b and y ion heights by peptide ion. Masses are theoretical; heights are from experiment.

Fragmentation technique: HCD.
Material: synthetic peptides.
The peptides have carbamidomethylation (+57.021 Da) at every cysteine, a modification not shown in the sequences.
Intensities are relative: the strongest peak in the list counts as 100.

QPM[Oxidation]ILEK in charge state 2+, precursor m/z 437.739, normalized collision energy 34
147.11 100 y1
226.12 10 b2
276.16 42 y2
325.18 3 y5++
373.71 11 y6++
389.24 56 y3
502.32 24 y4
649.36 17 y5
746.41 4 y6

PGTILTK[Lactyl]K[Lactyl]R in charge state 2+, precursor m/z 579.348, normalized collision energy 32
155.08 38 b2
175.12 100 y1
256.13 52 b3
369.21 32 b4
375.24 11 y2
395.25 2 y5++
575.35 20 y3
583.34 3 b6
676.40 49 y4
789.48 83 y5
902.57 28 y6
1003.61 14 y7
1060.64 31 y8

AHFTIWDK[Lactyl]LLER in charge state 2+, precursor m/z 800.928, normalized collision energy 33
175.12 16 y1
209.10 100 b2
304.16 3 y2
356.17 38 b3
417.25 4 y3
457.22 11 b4
530.33 3 y4
570.30 4 b5
730.45 34 y5
756.38 4 b6
765.41 8 y11++
845.47 14 y6
871.41 1 b7
1031.55 63 y7
1071.53 1 b8
1144.64 27 y8
1184.61 2 b9
1245.68 64 y9
1392.75 87 y10
1426.74 1 b11

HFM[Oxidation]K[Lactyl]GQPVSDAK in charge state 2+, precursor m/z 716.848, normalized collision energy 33
147.11 54 y1
218.15 68 y2
285.13 75 b2
333.18 14 y3
409.19 11 b6++
420.21 49 y4
616.33 100 y6
632.29 11 b4
801.41 39 y8
817.37 81 b6
1001.53 24 y9
1148.56 31 y10
1215.55 18 b10
1295.63 18 y11

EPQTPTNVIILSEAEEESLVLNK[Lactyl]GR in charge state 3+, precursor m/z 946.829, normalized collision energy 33
175.12 21 y1
232.14 25 y2
355.16 4 b3
432.26 25 y3
456.21 6 b4
546.30 69 y4
659.38 100 y5
758.45 94 y6
768.35 7 b7
867.42 28 b8
871.54 33 y7
958.57 59 y8
980.50 41 b9
1087.61 38 y9
1093.59 38 b10
1206.67 18 b11
1216.65 29 y10
1293.70 4 b12
1345.70 28 y11
1416.73 16 y12
1493.78 5 b14
1545.78 8 y13
1632.81 9 y14

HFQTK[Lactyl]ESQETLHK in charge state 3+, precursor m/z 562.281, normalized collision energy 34
147.11 32 y1
249.66 3 y4++
284.17 85 y2
285.13 91 b2
357.68 14 b5++
378.21 2 y6++
397.26 20 y3
413.19 44 b3
421.72 14 y7++
422.20 8 b6++
465.72 11 b7++
486.24 5 y8++
498.30 45 y4
514.24 39 b4
529.75 1 b8++
586.30 5 y9++
594.27 6 b9++
627.35 66 y5
636.83 4 y10++
714.36 70 b5
755.40 32 y6
842.44 100 y7
843.40 45 b6
930.43 14 b7
971.48 54 y8
1058.49 5 b8
1171.60 7 y9
1187.53 5 b9
1272.64 7 y10
1288.58 3 b10
1401.66 3 b11

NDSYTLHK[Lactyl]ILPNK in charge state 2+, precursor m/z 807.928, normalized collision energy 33
147.11 13 y1
230.08 31 b2
261.16 22 y2
317.11 12 b3
358.21 100 y3
461.28 5 y7++
471.29 25 y4
516.24 2 b8++
568.35 3 y9++
581.22 4 b5
584.38 6 y5
649.88 2 y10++
693.39 7 y11++
694.30 2 b6
750.91 2 y12++
784.49 10 y6
831.36 16 b7
921.55 18 y7
1031.48 36 b8
1034.64 8 y8
1135.68 11 y9
1144.56 38 b9
1257.65 30 b10
1298.75 4 y10
1385.78 2 y11
1468.74 2 b12

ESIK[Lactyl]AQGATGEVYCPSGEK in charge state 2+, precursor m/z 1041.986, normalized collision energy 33
147.11 14 y1
217.08 12 b2
330.17 6 b3
333.18 14 y3
517.26 100 y5
530.28 12 b4
968.93 10 b18++
1354.59 14 y13

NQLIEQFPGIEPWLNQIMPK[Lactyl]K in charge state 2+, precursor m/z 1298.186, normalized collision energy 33
147.11 5 y1
243.11 100 b2
347.23 6 y2
356.19 97 b3
444.28 53 y3
469.28 25 b4
575.32 18 y4
598.32 8 b5
726.38 5 b6
873.45 14 b7
930.51 8 y7
1043.59 8 y8
1326.72 22 y10
1722.92 26 y14